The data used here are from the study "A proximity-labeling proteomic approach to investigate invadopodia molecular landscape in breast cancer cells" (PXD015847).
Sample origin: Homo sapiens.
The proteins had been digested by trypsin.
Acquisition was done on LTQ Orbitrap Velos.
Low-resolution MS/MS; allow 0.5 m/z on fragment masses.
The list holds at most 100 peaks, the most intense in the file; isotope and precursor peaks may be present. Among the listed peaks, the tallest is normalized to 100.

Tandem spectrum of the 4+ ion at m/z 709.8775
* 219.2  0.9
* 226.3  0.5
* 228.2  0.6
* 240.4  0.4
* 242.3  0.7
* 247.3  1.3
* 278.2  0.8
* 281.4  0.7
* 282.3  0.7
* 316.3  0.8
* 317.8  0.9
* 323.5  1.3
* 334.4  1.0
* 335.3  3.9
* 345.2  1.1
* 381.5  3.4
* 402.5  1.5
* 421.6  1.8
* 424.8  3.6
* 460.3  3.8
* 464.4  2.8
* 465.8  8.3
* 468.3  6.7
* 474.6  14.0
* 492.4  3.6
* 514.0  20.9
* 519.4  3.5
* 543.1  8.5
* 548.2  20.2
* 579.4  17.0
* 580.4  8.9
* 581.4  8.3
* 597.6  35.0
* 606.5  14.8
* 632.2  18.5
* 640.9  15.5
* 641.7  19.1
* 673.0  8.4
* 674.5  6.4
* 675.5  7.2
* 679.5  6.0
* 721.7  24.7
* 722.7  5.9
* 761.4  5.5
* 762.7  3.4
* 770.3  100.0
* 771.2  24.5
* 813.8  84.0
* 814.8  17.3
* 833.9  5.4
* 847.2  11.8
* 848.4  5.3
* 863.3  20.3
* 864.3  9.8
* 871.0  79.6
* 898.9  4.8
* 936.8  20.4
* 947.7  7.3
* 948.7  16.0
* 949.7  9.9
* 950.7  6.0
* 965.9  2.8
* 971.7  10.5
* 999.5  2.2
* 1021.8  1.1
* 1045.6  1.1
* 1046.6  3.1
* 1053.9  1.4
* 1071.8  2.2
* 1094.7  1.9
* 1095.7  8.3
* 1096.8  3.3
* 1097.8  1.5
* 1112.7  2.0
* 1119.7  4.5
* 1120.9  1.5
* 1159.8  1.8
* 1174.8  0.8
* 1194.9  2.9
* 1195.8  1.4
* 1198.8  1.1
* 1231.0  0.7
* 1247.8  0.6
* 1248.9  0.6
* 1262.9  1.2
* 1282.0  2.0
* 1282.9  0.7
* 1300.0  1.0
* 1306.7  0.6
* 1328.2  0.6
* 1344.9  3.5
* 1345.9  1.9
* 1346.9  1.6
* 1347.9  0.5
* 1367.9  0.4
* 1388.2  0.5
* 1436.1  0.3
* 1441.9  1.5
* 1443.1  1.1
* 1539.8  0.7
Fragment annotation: 519.4 y4; 1119.7 y9; 1344.9 y11; 673.0 y11++; 721.7 y12++; 770.3 y13++; 514.0 y13+++; 543.1 y14+++; 863.3 y15++; 847.2 y22+++; 1112.7 b10; 597.6 b11-H2O++; 640.9 b12-H2O++; 474.6 y8++ or b9-H2O++; 606.5 y5 or b11++; 813.8 y14++ or y21+++; 936.8 y16++ or b17-H2O++; 1120.9 y9 M+1; 1345.9 y11 M+1
Proposed peptide: QVAVRPQSVFVSPPPKD(cam)NNLSC(cam)ALR, probability 0.45; or QVAVRPQSVFVSPPPK(cam)DNNLSC(cam)ALR, probability 0.25